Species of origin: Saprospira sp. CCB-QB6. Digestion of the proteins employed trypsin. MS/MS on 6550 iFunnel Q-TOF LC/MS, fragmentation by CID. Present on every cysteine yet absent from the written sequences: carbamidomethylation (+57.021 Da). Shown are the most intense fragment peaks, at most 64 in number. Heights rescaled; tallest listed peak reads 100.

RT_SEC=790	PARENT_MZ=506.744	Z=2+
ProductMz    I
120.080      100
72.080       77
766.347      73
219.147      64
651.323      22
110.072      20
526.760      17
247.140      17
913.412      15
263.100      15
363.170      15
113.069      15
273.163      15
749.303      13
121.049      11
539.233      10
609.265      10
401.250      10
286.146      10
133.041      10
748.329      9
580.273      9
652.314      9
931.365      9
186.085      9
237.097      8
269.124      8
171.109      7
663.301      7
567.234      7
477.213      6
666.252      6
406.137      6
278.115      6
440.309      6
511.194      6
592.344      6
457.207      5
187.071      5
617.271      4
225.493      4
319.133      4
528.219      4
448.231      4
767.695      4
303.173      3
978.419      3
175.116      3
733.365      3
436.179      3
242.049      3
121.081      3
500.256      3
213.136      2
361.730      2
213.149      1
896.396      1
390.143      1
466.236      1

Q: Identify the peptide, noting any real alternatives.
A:
#1 VFDANYQR, 0.99

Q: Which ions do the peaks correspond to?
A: y1 175.116, y2 303.173, y3 466.236, y4 580.273, y5 651.323, y6 766.347, y7 913.412, y7²⁺ 457.207, b2 247.140, y2-NH3 286.146, y6-H2O 748.329, y6-NH3 749.303, y7-NH3 896.396, a2 219.147, internal AN 186.085, internal DA 187.071, internal FD 263.100, V immonium 72.080, F immonium 120.080

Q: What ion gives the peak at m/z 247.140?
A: m/z 247.140, ion b2, the first 2 residues (VF), charge 1+.

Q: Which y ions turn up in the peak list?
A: y1, y2, y3, y4, y5, y6 and y7.

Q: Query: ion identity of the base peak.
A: At m/z 120.080: F immonium, corresponding to the immonium ion of phenylalanine.

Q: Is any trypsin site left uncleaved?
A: Zero missed sites.